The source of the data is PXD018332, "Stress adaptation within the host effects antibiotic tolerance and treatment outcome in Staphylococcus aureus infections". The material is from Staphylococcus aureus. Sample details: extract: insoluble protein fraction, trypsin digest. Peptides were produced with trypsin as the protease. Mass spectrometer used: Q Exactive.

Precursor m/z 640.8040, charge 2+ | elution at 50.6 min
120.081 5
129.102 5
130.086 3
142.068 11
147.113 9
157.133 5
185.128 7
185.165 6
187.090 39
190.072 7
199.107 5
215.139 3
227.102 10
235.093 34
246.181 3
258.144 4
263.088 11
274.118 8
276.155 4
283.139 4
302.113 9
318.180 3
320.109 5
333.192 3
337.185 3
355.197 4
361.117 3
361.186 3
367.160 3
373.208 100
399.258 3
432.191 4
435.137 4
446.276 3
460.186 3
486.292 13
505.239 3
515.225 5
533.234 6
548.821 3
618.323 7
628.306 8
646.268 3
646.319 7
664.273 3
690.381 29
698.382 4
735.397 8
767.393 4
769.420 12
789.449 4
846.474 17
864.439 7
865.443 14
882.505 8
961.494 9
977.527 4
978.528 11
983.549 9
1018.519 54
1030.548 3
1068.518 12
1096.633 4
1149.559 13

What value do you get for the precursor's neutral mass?
1279.593 Da. Working: subtract the proton mass 1.00728 from the m/z, then multiply by 2.

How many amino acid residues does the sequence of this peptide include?
Its length is 12 residues.

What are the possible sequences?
{"MMGDGVGFIPEK": "99%"}

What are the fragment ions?
147.113	y1
276.155	y2
373.208	y3
486.292	y4
690.381	y6
789.449	y7
846.474	y8
961.494	y9
1018.519	y10
1149.559	y11
263.088	b2
320.109	b3
435.137	b4
129.102	y1-H2O
130.086	y1-NH3
258.144	y2-H2O
355.197	y3-H2O
235.093	a2
199.107	PE-CO internal
227.102	PE internal
318.180	GFI internal
361.117	MGDG internal
361.186	GVGF internal
120.081	Imm-F